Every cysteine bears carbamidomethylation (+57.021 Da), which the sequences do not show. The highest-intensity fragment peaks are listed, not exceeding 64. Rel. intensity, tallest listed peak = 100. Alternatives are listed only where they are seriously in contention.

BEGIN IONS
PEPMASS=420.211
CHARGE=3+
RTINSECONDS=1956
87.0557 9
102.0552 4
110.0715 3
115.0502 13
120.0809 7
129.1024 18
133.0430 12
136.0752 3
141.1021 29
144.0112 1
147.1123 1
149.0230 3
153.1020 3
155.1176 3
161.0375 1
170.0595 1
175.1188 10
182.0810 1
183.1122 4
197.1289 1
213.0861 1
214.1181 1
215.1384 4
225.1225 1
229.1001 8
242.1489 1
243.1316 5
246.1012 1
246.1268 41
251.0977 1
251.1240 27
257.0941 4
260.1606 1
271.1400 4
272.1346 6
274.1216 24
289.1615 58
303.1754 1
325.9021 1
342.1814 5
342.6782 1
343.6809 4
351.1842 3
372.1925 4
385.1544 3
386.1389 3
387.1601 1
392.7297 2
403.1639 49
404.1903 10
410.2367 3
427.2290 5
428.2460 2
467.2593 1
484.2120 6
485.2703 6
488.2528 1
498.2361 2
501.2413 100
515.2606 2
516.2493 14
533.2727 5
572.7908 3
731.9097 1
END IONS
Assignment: CLELK(gg)PDNR
Estimated probability: 0.99
Modified residues: a diglycine remnant of ubiquitin on K5 | Calculated monoisotopic mass: 1257.6136 Da | Intensity explained: 72% | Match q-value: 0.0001 | Source protein: Peroxisomal targeting signal 1 receptor (Pex5, O09012) | Species: Mus musculus | Neutral mass: 1257.611 Da
Peak labels: imm N = 87.0557 | imm E = 102.0552 | a1 = 133.0430 | y1 = 175.1188 | int(PD) = 213.0861 | int(LE-CO) = 215.1384 | int(LE-H2O) = 225.1225 | int(LE) = 243.1316 | a2 = 246.1268 | y4^2 = 251.1240 | y2-NH3 = 272.1346 | b2 = 274.1216 | y2 = 289.1615 | y5^2 = 372.1925 | b3-H2O = 385.1544 | y3-NH3 = 387.1601 | b3 = 403.1639 | y3 = 404.1903 | int(ELK(gg)-H2O) = 467.2593 | y4-NH3 = 484.2120 | int(ELK(gg)) = 485.2703 | a4 = 488.2528 | b4-H2O = 498.2361 | y4 = 501.2413 | b4 = 516.2493

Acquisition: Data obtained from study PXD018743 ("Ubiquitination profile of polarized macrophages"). The sample was taken from Mus musculus. The sample: material: macrophages; treatment: vehicle (PBS); extract: K-ε-GG ubiquitin remnant peptide enrichment. Proteolytic enzyme: trypsin. Instrument = Q Exactive; fragmentation = HCD.